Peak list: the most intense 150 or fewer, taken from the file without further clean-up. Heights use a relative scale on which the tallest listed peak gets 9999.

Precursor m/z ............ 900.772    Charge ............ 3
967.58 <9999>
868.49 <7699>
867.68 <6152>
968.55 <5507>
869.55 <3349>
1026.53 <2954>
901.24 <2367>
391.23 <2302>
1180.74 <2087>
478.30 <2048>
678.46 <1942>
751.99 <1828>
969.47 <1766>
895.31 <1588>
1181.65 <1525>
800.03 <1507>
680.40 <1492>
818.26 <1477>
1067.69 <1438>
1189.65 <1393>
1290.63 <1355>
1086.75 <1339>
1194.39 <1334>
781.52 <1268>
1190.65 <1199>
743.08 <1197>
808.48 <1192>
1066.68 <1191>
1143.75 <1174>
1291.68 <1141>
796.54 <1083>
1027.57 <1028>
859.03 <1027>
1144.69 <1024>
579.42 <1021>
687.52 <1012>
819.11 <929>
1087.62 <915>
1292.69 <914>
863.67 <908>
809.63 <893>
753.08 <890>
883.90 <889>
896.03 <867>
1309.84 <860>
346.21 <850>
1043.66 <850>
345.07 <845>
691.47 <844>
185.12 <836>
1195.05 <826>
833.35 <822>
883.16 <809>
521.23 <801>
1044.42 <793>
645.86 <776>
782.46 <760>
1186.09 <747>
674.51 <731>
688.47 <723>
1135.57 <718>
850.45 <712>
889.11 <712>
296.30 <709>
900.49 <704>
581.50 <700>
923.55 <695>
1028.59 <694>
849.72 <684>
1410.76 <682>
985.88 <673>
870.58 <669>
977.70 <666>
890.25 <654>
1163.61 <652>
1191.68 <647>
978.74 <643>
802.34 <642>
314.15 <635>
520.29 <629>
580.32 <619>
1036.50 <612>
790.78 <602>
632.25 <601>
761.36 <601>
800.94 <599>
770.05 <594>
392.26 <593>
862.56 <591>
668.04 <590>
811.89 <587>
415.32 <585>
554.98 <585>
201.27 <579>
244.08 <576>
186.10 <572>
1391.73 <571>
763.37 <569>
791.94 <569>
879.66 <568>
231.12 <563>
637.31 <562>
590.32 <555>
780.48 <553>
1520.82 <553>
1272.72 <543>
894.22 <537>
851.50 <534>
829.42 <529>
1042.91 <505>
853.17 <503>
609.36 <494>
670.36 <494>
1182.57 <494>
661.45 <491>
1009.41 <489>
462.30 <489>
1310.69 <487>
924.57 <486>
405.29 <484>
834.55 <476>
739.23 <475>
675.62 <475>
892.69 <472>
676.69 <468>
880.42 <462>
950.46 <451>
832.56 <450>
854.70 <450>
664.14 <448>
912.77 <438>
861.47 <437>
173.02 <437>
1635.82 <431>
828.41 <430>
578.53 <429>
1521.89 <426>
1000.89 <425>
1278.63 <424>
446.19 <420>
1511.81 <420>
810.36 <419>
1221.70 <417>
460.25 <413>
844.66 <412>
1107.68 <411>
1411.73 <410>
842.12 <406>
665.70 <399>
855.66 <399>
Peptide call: KDIYGNSTFYTTENVVSTTTSPFK (0.99)
Modifications: none
Intensity explained: 47%
Backbone bonds with an ion: 16 of 23
Protein: Uncharacterized protein (Ccel_0183, B8I4L7)
Protein's organism: Ruminiclostridium cellulolyticum
Order not shown by the fragments: K1-D2, I3-Y4, G5-N6, S7-F9, P22-K24
Peak identities:
244.08 → b2
346.21 → b6++
391.23 → y3
392.26 → y3 13C
460.25 → y4-H2O
478.30 → y4
520.29 → b4
579.42 → y5
680.40 → y6
687.52 → b12-H2O++
691.47 → b6
751.99 → b13-H2O++
781.52 → y7
782.46 → y7 13C
818.26 → b14++
850.45 → y8-H2O
861.47 → b8-H2O
867.68 → b15++
868.49 → y8
869.55 → y8 13C
967.58 → y9
968.55 → y9 13C
1026.53 → b9
1027.57 → b9 13C
1066.68 → y10
1180.74 → y11
1181.65 → y11 13C
1189.65 → b10
1190.65 → b10 13C
1290.63 → b11
1291.68 → b11 13C
1309.84 → y12
1310.69 → y12 13C
1391.73 → b12
1410.76 → y13
1411.73 → y13 13C
1511.81 → y14
1520.82 → b13
1521.89 → b13 13C

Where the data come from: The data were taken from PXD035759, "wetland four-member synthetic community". The protease used was trypsin. MS2 spectra: HCD, acquired on LTQ Orbitrap Elite. Fragment m/z values are accurate only to about 0.5.